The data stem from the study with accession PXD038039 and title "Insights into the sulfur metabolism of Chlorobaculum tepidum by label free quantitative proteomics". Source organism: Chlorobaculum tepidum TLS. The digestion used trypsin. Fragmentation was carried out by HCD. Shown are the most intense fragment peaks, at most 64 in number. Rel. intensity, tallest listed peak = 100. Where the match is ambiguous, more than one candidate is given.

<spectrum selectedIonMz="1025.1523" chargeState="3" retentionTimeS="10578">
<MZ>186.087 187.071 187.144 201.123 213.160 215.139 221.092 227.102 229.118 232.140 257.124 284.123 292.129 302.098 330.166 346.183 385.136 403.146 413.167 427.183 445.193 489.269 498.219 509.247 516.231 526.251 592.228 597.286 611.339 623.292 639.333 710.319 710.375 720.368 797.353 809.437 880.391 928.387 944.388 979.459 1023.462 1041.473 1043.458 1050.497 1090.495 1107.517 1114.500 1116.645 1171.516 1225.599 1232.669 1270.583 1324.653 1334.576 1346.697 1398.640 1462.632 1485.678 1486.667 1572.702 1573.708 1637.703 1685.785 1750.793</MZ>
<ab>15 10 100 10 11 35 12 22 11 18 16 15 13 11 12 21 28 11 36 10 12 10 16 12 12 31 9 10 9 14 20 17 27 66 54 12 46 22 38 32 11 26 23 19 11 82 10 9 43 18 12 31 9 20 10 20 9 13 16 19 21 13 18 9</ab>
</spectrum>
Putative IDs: {"TIDDAPEGELLAVLSSGAYGAVM[Oxidation]SSNYNGR": "99%"}
Elemental formula: C130H205N35O49S; Monoisotopic mass: 3072.4346 Da; Error: +0.1 ppm; Source protein: Diaminopimelate decarboxylase (lysA, Q8KCP2); Location: 357-386; Measured neutral mass: 3072.435 Da
Labelled peaks:
232.140: y_2+ +GR
346.183: y_3+ +N
509.247: y_4+ +Y
623.292: y_5+ +N
710.319: y_6+ +S
797.353: y_7+ +S
944.388: y_8+ +M[Oxidation]
1043.458: y_9+ +V
1114.500: y_10+ +A
1171.516: y_11+ +G
1334.576: y_12+ +Y
1462.632: y_14+ +GA
215.139: b_2+ +TI
330.166: b_3+ +D
445.193: b_4+ +D
516.231: b_5+ +A
928.387: b_9+
1041.473: b_10+ +L
1225.599: b_12+ +LA
1324.653: b_13+ +V
880.391: y_8-CH4SO+
979.459: y_9-CH4SO+
1050.497: y_10-CH4SO+
1107.517: y_11-CH4SO+
1270.583: y_12-CH4SO+
1398.640: y_14-CH4SO+
1485.678: y_15-CH4SO+
1572.702: y_16-CH4SO+
1685.785: y_17-CH4SO+
427.183: b_4-H2O+
498.219: b_5-H2O+
1023.462: b_10-H2O+
187.144: a_2+
187.071: internal DA
201.123: internal LS
213.160: internal VL
221.092: internal YG
227.102: internal PE
229.118: internal ID
284.123: internal DAP
292.129: internal GAY
302.098: internal DDA
413.167: internal DAPE
526.251: internal PEGEL
639.333: internal PEGELL
1573.708: y_16-CH4SO+ M+1